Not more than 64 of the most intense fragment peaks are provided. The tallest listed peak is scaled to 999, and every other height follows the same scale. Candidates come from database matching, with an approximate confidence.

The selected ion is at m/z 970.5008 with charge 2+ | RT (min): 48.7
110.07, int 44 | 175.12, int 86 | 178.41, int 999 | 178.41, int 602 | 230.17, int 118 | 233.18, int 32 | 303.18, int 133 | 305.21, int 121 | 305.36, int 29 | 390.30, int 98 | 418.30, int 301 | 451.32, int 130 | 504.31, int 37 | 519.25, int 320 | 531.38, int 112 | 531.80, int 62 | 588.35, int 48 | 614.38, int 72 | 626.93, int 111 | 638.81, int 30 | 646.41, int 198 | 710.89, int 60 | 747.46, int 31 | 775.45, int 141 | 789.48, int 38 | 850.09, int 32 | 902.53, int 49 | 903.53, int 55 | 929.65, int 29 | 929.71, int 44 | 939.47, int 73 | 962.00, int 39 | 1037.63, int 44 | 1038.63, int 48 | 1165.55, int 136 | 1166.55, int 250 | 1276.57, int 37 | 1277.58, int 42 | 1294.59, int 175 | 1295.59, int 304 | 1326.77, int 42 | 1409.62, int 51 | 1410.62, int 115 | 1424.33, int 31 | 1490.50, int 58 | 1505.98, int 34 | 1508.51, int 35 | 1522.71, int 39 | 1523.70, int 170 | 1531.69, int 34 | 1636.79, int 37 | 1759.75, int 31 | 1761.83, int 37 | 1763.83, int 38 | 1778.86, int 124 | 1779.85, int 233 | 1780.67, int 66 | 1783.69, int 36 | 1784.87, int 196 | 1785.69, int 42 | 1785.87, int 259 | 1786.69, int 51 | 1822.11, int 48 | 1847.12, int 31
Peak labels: [(175.12, "y(1)"), (303.18, "y(2)"), (519.25, "y(4)"), (1165.55, "y(10)"), (1294.59, "y(11)"), (1409.62, "y(12)"), (1522.71, "y(13)"), (418.30, "b(1)"), (531.38, "b(2)"), (646.41, "b(3)"), (775.45, "b(4)"), (1276.57, "y(11)-H2O"), (390.30, "a(1)"), (747.46, "a(4)"), (305.21, "cleaved tag"), (1277.58, "y(11)-H2O+i")]
Best hit: [+304.2071]-LIDEPSAYLDSEQR
Match confidence: 99%
Modifications: a TMTpro tag on the N-terminus
Elemental formula: C78[13C]7H135N19[15N]2O30
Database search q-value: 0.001
From protein: ATP-binding cassette sub-family E member 1 (ABCE1, P61221)
Protein positions: 484-497
Protein's organism: Homo sapiens
Observed mass: 1938.987 Da
Cleavage: one end was not made by the enzyme

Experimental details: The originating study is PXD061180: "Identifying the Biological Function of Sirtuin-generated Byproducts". The analysed material came from Homo sapiens. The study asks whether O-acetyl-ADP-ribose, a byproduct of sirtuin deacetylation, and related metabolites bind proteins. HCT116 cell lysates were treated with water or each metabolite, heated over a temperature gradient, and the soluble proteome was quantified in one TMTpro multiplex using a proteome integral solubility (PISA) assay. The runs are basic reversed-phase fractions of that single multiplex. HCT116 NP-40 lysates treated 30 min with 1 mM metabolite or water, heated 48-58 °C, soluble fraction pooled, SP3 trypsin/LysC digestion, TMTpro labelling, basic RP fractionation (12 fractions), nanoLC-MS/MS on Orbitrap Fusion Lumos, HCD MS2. The digestion used trypsin. Fragmentation by HCD; spectra measured on Orbitrap Fusion Lumos.